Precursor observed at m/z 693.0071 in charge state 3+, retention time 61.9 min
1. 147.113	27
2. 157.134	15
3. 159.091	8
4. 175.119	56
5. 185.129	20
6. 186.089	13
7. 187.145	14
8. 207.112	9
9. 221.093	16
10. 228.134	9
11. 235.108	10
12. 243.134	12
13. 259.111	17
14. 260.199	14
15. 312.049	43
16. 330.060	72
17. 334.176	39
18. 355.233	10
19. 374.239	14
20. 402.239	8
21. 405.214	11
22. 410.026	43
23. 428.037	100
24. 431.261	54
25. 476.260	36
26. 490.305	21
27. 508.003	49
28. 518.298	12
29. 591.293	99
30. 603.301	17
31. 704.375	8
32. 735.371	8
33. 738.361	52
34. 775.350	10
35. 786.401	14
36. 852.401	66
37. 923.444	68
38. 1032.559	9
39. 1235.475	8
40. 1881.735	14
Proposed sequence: YGIIALGDSTYANFC(cam)GGGLK, 0.99
Error: +0.4 ppm
Explained intensity: 50%
Bonds covered: 11 of 19
Fragment ions:
1. 147.113	27 [y1]
2. 157.134	15 [internal-IA-CO]
3. 159.091	8 [?]
4. 175.119	56 [?]
5. 185.129	20 [internal-IA]
6. 186.089	13 [internal-AN]
7. 187.145	14 [?]
8. 207.112	9 [internal-YA-CO]
9. 221.093	16 [b2]
10. 228.134	9 [internal-GGL]
11. 235.108	10 [internal-YA]
12. 243.134	12 [?]
13. 259.111	17 [?]
14. 260.199	14 [y2]
15. 312.049	43 [?]
16. 330.060	72 [?]
17. 334.176	39 [b3]
18. 355.233	10 [internal-GIIA]
19. 374.239	14 [y4]
20. 402.239	8 [?]
21. 405.214	11 [?]
22. 410.026	43 [?]
23. 428.037	100 [?]
24. 431.261	54 [y5]
25. 476.260	36 [?]
26. 490.305	21 [a5]
27. 508.003	49 [?]
28. 518.298	12 [b5]
29. 591.293	99 [y6]
30. 603.301	17 [?]
31. 704.375	8 [?]
32. 735.371	8 [?]
33. 738.361	52 [y7]
34. 775.350	10 [?]
35. 786.401	14 [?]
36. 852.401	66 [y8]
37. 923.444	68 [y9]
38. 1032.559	9 [?]
39. 1235.475	8 [?]
40. 1881.735	14 [?]

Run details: Protease used: trypsin.